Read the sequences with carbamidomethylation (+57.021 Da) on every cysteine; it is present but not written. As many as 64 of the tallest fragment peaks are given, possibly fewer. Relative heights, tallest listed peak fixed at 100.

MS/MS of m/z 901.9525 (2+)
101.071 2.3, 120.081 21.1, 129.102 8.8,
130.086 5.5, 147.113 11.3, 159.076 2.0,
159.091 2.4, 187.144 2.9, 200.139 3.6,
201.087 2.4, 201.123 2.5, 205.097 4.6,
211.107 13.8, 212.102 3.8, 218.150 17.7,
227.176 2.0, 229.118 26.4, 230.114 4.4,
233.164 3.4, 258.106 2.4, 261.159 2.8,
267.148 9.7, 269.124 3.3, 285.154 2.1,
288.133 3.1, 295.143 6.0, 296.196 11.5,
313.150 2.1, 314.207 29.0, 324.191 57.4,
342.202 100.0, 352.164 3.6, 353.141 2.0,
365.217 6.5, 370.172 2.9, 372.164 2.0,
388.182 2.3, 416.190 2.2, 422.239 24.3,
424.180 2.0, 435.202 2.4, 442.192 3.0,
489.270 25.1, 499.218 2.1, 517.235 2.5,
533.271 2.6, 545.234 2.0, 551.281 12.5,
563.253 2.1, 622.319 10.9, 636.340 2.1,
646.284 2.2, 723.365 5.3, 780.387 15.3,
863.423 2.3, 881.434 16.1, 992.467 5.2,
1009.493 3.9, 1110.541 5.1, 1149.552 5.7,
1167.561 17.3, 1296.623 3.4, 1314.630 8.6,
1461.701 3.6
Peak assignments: y1 147.113; y2 218.150; y3 365.217; y4 422.239; y5 551.281; y6 622.319; y7 723.365; y8 780.387; y9 881.434; y10 1009.493; y11 1110.541; y12 1167.561; y13 1314.630; y14 1461.701; b2 229.118; b3 342.202; b4 489.270; b5 636.340; y1-H2O 129.102; y1-NH3 130.086; y2-H2O 200.139; y5-H2O 533.271; y9-H2O 863.423; y10-NH3 992.467; y12-H2O 1149.552; y13-H2O 1296.623; b2-H2O 211.107; b3-H2O 324.191; a2 201.123; a3 314.207; int(GT) 159.076; int(AE) 201.087; int(FG) 205.097; int(TQ-H2O) 212.102; int(TQ) 230.114; int(IF-CO) 233.164; int(AEG) 258.106; int(IF) 261.159; int(FF-CO) 267.148; int(FF) 295.143; int(FFG) 352.164; int(GTQT) 388.182; Q immonium 101.071; F immonium 120.081
Matches:
* (fo)-VTIFFGTQTGTAEGFAK | very likely
Elemental formula: C83H123N19O26
Calculated mass: 1801.8887 Da
Error: +1.0 ppm
Bonds covered: 15 of 16
Neutral mass: 1801.890 Da

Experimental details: For digestion, trypsin was used. Tandem mass spectra were obtained on Q Exactive.